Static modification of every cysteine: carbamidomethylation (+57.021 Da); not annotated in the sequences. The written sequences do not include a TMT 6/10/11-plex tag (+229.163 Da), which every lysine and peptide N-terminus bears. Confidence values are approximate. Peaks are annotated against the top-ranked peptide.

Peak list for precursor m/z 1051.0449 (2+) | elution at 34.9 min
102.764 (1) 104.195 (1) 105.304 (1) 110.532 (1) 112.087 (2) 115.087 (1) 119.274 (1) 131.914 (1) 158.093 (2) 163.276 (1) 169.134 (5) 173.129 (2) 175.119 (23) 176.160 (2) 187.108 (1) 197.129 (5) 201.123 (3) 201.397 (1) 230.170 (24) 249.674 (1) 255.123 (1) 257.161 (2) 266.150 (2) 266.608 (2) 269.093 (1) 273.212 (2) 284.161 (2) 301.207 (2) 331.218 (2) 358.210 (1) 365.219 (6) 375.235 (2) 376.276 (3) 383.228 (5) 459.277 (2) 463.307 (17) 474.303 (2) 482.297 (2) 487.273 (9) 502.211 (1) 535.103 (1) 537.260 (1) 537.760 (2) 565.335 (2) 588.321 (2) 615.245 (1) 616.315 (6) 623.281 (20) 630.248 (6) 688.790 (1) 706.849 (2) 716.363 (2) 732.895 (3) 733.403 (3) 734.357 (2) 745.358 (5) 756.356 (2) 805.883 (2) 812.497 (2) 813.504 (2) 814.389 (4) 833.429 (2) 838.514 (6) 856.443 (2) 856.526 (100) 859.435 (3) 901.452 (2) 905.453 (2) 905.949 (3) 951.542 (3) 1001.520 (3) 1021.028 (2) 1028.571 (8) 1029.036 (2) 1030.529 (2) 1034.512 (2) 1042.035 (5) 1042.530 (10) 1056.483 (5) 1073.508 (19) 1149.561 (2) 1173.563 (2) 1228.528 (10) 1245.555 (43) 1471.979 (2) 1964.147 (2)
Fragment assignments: y1 +R at 175.119, y3 +TV at 375.235, y4 +V at 474.303, y8 at 856.526, y10 +GD at 1028.571, b1 +A at 301.207, b3 +GE at 487.273, b4 +E at 616.315, b5 +E at 745.358, b6 +R at 901.452, b8 +GD at 1073.508, b10 +GD at 1245.555, b10++ at 623.281, b14++ at 814.389, y1-NH3 at 158.093, y2-NH3 at 257.161, y3-NH3 at 358.210, y8-H2O at 838.514, b8-NH3 at 1056.483, b10-NH3 at 1228.528, b14-NH3++ at 805.883, b16-H2O++ at 905.453, a1 at 273.212, a3 at 459.277, a4 at 588.321, precursor-H2O++ at 1042.035, precursor-NH3++ at 1042.530, internal-PV-CO at 169.134, internal-VT-CO at 173.129, internal-VS at 187.108, internal-PV at 197.129, internal-VT at 201.123, internal-PVS-H2O at 266.150, internal-PVS at 284.161, internal-PVSV at 383.228, internal-PVSVV at 482.297, imm. R-NH3 at 112.087, intact tag at 230.170, b16-H2O++ isotope at 905.949
Assignment: AGEEERGDGDPVSVVTVR
Certainty: 0.99
Modifications: only the fixed ones
Precursor mass error: +4.9 ppm
Share of listed intensity explained: 77%
Backbone bonds with an ion: 10 of 17
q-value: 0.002

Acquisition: This sample is of Mus musculus origin. Conditions of this sample: strain: C57BL/6 background; material: tibialis anterior muscle; health: mixed: healthy and Duchenne muscular dystrophy models; time: 16 weeks of age; multiplexed genotypes: wild type, mdx, mdx52 (3 mice each); fraction: IEF fraction 24. Proteins were proteolysed with trypsin. Instrument = Q Exactive; fragmentation = HCD.